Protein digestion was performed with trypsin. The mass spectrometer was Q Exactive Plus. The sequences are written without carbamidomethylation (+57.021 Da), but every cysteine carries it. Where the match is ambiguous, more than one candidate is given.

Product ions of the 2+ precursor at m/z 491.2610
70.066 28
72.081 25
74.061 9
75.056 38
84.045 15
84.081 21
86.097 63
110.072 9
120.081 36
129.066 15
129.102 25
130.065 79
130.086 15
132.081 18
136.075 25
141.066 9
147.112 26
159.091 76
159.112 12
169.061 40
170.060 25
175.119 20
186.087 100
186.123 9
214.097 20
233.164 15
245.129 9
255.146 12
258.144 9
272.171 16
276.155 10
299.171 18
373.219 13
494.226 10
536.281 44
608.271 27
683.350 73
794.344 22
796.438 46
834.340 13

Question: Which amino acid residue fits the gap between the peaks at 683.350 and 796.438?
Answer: Observed difference: 113.088. Matching residue: leucine or isoleucine (L/I). Residue mass: 113.084.

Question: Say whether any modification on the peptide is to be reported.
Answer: No, there is none to report.

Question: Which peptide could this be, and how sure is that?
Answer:
1. GQLFYTPR [firm]

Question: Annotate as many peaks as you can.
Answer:
m/z 175.119: y1
m/z 272.171: y2
m/z 373.219: y3
m/z 536.281: y4
m/z 683.350: y5
m/z 796.438: y6
m/z 186.087: b2
m/z 299.171: b3
m/z 255.146: y2-NH3
m/z 169.061: b2-NH3
m/z 70.066: imm(P)
m/z 74.061: imm(T)
m/z 84.045: imm(Q-NH3)
m/z 86.097: imm(L/I)
m/z 120.081: imm(F)
m/z 136.075: imm(Y)